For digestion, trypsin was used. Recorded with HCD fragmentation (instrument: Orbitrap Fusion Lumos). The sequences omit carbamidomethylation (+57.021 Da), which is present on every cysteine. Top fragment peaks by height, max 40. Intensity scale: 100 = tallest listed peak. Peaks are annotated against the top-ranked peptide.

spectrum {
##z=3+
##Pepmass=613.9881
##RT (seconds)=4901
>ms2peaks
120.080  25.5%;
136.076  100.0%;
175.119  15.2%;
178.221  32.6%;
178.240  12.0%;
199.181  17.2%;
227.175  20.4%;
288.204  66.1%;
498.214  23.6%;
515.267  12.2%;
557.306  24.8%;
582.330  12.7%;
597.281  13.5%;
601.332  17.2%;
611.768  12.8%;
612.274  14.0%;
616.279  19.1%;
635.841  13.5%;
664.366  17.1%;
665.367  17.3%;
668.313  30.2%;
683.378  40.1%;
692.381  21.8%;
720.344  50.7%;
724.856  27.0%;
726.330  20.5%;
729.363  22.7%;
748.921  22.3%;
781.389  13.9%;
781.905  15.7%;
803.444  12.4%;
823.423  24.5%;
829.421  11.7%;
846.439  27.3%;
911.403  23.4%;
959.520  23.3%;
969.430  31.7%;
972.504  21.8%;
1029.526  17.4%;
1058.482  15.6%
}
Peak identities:
mz,ion
175.119,y1
498.214,y3
597.281,y4
726.330,y5
911.403,y7
1058.482,y8
120.080,imm(F)
136.076,imm(Y)
Best hit: IAVIGQSLFGQEVYCR
Probability correct: 0.90
Elemental formula: C82H130N22O24S
Theoretical neutral mass: 1838.9349 Da
Precursor error: +4.1 ppm
Explained intensity: 25%
Bonds covered: 6 of 15
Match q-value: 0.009